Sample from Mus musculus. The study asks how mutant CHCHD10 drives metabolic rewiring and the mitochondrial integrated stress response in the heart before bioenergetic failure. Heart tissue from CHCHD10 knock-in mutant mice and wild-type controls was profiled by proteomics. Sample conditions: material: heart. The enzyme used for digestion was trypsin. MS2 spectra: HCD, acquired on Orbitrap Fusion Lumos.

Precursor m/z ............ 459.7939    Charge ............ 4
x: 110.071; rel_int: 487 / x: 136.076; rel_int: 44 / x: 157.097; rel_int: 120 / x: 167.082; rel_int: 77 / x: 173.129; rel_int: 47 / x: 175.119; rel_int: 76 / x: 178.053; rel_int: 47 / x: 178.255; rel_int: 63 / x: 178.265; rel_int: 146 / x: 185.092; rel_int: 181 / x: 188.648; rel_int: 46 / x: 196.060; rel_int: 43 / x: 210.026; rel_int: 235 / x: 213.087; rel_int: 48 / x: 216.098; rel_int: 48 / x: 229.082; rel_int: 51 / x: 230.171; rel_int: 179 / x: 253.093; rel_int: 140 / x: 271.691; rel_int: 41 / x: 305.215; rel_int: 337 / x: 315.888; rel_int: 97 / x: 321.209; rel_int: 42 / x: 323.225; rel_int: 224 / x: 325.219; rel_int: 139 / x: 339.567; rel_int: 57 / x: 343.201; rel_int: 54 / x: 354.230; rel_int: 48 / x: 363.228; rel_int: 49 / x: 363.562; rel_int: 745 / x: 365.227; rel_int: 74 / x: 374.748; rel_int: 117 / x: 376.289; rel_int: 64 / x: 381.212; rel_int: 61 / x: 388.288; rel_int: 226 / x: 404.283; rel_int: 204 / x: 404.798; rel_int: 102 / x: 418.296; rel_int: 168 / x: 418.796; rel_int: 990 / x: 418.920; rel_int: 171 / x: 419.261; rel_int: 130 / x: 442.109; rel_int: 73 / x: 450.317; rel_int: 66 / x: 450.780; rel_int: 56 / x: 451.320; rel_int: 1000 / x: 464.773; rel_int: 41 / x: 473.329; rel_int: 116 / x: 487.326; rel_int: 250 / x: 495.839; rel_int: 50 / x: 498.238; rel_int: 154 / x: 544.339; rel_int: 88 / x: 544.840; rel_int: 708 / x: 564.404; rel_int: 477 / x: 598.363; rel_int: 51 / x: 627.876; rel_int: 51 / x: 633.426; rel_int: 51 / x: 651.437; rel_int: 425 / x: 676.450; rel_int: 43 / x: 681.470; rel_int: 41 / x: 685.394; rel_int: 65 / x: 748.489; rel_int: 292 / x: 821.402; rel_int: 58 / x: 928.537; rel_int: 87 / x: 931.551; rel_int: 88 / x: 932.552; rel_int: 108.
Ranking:
  [+304.2071]-VK[+304.2071]HDPSLK[+304.2071]	almost certain
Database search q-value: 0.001
Protein: Neurofascin (Nfasc, Q810U3)
Position in protein: 545-552
Taxon: Mus musculus
Order taken from the database: none
Fragment matches: y1 +K[+304.2071] 451.320; y2 +L 564.404; y3 +S 651.437; y4 +P 748.489; y4²⁺ 374.748; b1 +[+304.2071]-V 404.283; b2²⁺ +K[+304.2071] 418.796; b3²⁺ +H 487.326; b3³⁺ 325.219; b4²⁺ +D 544.840; b4³⁺ 363.562; y3-H2O 633.426; b6-H2O²⁺ 627.876; a1 376.289; int(PS-CO) 157.097; int(PS-H2O) 167.082; int(PS) 185.092; int(DP) 213.087; int(HD) 253.093; int(K[+304.2071]HD) 685.394; imm H 110.071; whole tag 305.215